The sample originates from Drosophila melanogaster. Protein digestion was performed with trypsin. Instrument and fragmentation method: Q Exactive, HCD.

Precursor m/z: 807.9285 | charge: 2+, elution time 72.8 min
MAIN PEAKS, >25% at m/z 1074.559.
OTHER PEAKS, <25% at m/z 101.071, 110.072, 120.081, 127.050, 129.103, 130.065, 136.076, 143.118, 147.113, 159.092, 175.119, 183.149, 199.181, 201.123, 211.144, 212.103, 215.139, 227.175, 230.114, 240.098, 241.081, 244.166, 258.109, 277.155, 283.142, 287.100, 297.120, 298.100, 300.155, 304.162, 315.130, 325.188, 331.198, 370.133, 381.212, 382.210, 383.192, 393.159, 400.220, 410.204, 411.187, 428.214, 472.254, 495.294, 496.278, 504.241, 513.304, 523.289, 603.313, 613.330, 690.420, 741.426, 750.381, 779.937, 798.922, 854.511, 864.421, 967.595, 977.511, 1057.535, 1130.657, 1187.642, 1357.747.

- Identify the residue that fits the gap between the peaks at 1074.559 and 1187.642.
  The peaks are 113.083 apart, matching leucine or isoleucine (L/I) with residue mass 113.084.

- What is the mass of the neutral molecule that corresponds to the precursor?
  It comes to 1613.842 Da, via (m/z − 1.00728) × 2.

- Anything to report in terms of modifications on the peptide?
  No modification to report.

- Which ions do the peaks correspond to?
  175.119 y1 +R; 304.162 y2 +E; 504.241 y4 +AE; 603.313 y5 +V; 750.381 y6 +F; 864.421 y7 +N; 977.511 y8 +L; 1074.559 y9 +P; 1187.642 y10 +I; 1357.747 y12 +GL; 258.109 b2 +QE; 315.130 b3 +G; 428.214 b4 +L; 1057.535 y9-17; 240.098 b2-18; 241.081 b2-17; 297.120 b3-18; 298.100 b3-17; 410.204 b4-18; 411.187 b4-17; 523.289 b5-18; 101.071 a1; 230.114 a2; 400.220 a4; 798.922 precursor-18^2; 183.149 internal IP-28; 199.181 internal LI-28; 211.144 internal IP; 227.175 internal LI; 300.155 internal EGL; 325.188 internal PLN; 472.254 internal PLNF; 120.081 F immonium

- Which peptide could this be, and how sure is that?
  QEGLIPLNFVAEER (prob. 0.99)

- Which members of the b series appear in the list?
  b2, b3 and b4.

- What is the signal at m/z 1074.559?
  The ion y9 gives the peak at m/z 1074.559; it corresponds to the last 9 residues (PLNFVAEER), charge 1+.

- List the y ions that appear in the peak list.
  y1, y2, y4, y5, y6, y7, y8, y9, y10 and y12.

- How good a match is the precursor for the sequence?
  Theory gives m/z 807.9279; the error is then +0.7 ppm.